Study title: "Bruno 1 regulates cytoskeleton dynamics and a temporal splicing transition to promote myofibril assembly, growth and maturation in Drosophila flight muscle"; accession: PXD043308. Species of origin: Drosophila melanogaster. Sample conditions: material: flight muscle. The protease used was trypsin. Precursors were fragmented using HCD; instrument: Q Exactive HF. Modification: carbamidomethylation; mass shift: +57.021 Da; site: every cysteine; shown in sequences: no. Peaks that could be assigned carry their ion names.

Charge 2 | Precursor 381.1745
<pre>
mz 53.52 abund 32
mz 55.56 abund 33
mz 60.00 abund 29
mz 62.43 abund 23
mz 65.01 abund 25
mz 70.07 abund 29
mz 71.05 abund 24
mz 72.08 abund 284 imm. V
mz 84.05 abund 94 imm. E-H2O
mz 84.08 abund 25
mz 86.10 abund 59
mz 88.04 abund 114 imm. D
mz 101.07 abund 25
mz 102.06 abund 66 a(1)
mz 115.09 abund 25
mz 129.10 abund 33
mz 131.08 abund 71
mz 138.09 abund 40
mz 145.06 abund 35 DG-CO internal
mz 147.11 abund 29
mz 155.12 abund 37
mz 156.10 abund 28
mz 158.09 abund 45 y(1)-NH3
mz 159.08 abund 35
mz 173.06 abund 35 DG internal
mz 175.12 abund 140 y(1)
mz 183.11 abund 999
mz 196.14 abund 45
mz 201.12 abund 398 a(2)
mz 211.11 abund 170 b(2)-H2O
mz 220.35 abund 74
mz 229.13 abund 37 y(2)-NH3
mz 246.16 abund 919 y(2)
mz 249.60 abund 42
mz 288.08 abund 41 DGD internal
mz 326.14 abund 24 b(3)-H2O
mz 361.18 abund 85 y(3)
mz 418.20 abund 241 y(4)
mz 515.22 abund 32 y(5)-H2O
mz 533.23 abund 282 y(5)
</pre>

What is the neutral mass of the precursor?
With 1.00728 as the proton mass, (m/z − 1.00728) × 2 = 760.334 Da.

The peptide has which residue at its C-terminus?
R = arginine.

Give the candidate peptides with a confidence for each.
EVDGDAR
Certainty: 0.99

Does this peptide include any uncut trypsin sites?
No site was missed.

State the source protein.
Bent, isoform F (bt, D1YSG0), residues 2254 to 2260; the same sequence is also encoded elsewhere (other genes: 1).

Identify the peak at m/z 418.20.
m/z 418.20 is labelled y(4), which refers to the last 4 residues (GDAR), charge 1+.